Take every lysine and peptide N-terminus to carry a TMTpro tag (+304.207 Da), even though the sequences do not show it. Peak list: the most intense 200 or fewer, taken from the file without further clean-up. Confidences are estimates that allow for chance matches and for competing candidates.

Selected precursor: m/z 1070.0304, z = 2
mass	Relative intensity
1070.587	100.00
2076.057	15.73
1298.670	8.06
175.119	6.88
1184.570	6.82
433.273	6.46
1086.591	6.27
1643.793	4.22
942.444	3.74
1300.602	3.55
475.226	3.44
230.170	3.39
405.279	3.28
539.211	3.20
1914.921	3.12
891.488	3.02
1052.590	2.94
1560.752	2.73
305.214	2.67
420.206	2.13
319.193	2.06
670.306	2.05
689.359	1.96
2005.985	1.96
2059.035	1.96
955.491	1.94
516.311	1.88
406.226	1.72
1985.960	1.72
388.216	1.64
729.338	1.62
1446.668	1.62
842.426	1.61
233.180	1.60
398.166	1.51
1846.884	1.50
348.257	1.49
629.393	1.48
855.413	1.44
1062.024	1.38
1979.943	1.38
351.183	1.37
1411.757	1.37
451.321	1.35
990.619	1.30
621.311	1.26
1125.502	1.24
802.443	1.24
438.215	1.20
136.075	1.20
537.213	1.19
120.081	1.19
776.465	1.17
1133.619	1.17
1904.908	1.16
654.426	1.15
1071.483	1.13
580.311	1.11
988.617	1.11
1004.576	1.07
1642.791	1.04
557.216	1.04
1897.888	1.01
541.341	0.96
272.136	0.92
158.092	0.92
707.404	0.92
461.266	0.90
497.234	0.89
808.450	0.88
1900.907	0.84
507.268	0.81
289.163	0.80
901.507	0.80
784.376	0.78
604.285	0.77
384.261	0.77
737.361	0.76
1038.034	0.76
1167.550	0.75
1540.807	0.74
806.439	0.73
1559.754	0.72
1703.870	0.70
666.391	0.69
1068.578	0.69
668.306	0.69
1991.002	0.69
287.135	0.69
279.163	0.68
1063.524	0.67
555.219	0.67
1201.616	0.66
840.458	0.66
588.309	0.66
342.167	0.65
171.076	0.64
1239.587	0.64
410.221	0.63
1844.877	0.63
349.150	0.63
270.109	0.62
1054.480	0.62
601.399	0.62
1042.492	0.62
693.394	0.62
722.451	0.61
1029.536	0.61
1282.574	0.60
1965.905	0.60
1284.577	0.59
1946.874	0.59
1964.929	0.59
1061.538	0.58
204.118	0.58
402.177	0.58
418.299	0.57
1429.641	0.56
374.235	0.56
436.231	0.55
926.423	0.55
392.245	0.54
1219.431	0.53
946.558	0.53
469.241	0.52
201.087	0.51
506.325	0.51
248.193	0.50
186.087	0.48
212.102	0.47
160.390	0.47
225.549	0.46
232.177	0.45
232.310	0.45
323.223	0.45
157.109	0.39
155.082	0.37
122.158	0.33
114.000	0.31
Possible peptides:
* QM(ox)LFDLESAYNAFNR 99%
Modifications: oxidation on M2; Formula: C89[13C]7H144N22[15N]2O29S; Matched intensity: 21%; Source protein: Vacuolar protein sorting-associated protein 28 homolog (Vps28, Q9D1C8); Location: 203-217; Neutral mass: 2138.046 Da
Assignments: 175.12 [y1]; 1184.57 [y10]; 433.27 [b1]; 942.44 [y8]; 405.28 [a1]; 891.49 [b5-CH4SO]; 305.21 [cleaved tag]; 955.49 [b5]; 516.31 [b2-CH4SO]; 1446.67 [y12]; 629.39 [b3-CH4SO]; 855.41 [y7]; 621.31 [y5]; 136.08 [Imm-Y]; 120.08 [Imm-F]; 776.47 [b4-CH4SO]; 1133.62 [b7-CH4SO]; 580.31 [b2]; 1004.58 [b6-CH4SO]; 1642.79 [y14-CH4SO]; 272.14 [y2-NH3]; 158.09 [y1-NH3]; 507.27 [y4]; 289.16 [y2]; 784.38 [y6]; 604.29 [y5-NH3]; 1038.03 [p-CH4SO 2+]; 1167.55 [y10-NH3]; 1559.75 [y13]; 840.46 [b4]; 349.15 [int. AYN]; 693.39 [b3]; 1282.57 [y11-NH3]; 1964.93 [b14]; 1429.64 [y12-NH3]; 436.23 [y3]; 157.11 [y1-H2O]

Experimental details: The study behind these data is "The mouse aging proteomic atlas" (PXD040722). The biological material was derived from Mus musculus. Sample details: strain: C57BL/6J; genotype: wild type; mixed in run: ages 6, 15, 24 and 30 months. The peptides come from proteins digested with trypsin. The instrument used was Orbitrap Fusion Lumos.